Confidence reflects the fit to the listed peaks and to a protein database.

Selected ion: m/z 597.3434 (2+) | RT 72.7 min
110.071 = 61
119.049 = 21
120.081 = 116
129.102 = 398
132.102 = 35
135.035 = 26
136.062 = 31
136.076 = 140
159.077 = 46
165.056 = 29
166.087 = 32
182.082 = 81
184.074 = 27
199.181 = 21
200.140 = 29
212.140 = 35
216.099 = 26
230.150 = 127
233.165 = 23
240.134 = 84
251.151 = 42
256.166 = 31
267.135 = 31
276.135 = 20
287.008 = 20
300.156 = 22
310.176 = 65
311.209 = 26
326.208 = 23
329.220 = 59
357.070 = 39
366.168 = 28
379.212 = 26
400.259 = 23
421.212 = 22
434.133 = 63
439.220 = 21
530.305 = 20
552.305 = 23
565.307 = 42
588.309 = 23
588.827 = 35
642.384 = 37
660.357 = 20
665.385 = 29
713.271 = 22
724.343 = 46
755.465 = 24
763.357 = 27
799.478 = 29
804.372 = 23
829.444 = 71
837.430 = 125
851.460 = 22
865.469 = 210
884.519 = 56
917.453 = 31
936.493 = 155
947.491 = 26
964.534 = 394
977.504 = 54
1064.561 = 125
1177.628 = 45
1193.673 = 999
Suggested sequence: TKVAELLEKY 99%
Modifications: none
Chemical formula: C55H92N12O17
Theoretical neutral mass: 1192.6703 Da
Explained intensity: 52%
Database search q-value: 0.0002
Species: Homo sapiens
Observed mass: 1192.672 Da
Peak identities:
1193.67: precursor
964.53: y8
865.47: y7
136.08: imm Y
230.15: b2
182.08: y1
310.18: y2
329.22: b3
884.52: b8
642.38: b6
212.14: b2-H2O
588.83: precursor-NH3++
665.39: y5
311.21: b3-H2O
755.47: b7
400.26: b4
552.31: y4
300.16: int. VAE
421.21: y3-H2O
439.22: y3

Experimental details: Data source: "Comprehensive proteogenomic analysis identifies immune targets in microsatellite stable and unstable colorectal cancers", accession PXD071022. Organism of origin: Homo sapiens. Conditions of this sample: material: primary tumor tissue (colon); clinical group: colorectal adenocarcinoma; extract: HLA class I peptides (W6/32 immunoprecipitation). Was there a digestion step? No, the peptides were measured without protease treatment. The peptides were measured on Orbitrap Ascend.